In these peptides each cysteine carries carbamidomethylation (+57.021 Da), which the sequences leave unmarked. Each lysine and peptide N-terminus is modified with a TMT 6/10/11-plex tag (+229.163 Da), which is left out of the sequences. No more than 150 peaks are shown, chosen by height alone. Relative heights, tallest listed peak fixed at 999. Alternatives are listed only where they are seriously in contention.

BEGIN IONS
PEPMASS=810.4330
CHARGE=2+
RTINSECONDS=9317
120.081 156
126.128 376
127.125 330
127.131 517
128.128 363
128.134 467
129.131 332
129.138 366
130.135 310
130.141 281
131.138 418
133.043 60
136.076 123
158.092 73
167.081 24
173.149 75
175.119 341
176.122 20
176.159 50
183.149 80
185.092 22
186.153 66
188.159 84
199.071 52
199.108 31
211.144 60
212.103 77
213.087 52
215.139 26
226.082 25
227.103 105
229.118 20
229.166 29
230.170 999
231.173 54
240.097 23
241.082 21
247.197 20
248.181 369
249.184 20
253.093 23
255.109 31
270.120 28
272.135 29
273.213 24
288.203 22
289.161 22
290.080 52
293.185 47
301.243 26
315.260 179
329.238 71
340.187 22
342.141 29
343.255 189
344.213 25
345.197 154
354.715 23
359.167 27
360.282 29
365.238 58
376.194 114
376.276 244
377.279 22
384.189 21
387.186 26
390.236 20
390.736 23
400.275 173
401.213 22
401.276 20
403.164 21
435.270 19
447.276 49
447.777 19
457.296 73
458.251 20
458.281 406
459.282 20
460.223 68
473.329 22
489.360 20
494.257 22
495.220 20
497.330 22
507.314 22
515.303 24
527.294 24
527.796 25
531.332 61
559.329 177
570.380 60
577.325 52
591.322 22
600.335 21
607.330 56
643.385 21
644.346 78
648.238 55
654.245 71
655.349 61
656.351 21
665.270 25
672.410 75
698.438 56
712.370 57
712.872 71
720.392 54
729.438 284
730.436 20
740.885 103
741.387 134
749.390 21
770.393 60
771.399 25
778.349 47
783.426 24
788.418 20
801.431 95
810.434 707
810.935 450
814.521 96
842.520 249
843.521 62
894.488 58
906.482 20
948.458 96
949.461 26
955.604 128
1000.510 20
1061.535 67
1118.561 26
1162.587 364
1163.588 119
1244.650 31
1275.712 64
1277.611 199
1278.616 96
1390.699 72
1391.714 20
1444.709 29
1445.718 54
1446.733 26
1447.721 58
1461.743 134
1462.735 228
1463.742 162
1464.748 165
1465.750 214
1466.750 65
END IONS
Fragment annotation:
- tag ion, 230.17
- prec^2+, 810.43
- reporter ion, 127.13
- reporter ion, 128.13
- prec^2+ iso1, 810.94
- reporter ion, 131.14
- b2, 458.28
- reporter ion, 126.13
- reporter ion, 129.14
- y10, 1162.59
- reporter ion, 128.13
- y1, 175.12
- reporter ion, 129.13
- reporter ion, 127.13
- reporter ion, 130.14
- b5, 729.44
- reporter ion, 130.14
- b6, 842.52
- y11, 1277.61
- b1, 343.26
- a1, 315.26
- b3, 559.33
- b7, 955.60
- y10 iso1, 1163.59
- y3, 376.19
- y8, 948.46
- y11 iso1, 1278.62
- a6, 814.52
- prec-H2O^2+, 801.43
- b4, 672.41
- y1-NH3, 158.09
- y9, 1061.54
- b6 iso1, 843.52
- a3, 531.33
- imm C(cam), 133.04
- y5-NH3, 648.24
- tag ion iso1, 231.17
- y6, 778.35
- y2-NH3, 272.14
- y3-NH3, 359.17
- internal DTLG, 387.19
- y8 iso1, 949.46
- y5, 665.27
- y2, 289.16
- internal LCE, 403.16
- b2 iso1, 459.28
- b5 iso1, 730.44
- y1 iso1, 176.12
Top hit: IDTLGLLCESNR - 0.99
Modifications: only the fixed ones
Molecular formula: C65[13C]4H119N18[15N]O23S
Calculated monoisotopic mass: 1618.8551 Da
Share of listed intensity explained: 63%
Bond coverage: 10 of 11
Source protein: tRNA (32-2'-O)-methyltransferase regulator THADA (THADA, Q6YHU6)
Protein positions: 639-650
Organism: Homo sapiens
Measured neutral mass: 1618.851 Da

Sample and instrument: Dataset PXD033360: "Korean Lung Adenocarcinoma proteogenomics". Organism: Homo sapiens. The sample: material: lung tissue; clinical group: never-smoker lung adenocarcinoma without EGFR or ALK alteration; extract: tryptic peptides, high-pH reversed-phase fraction, global proteome; fraction: 6. Proteins were digested with trypsin. Data were collected with HCD fragmentation on Q Exactive.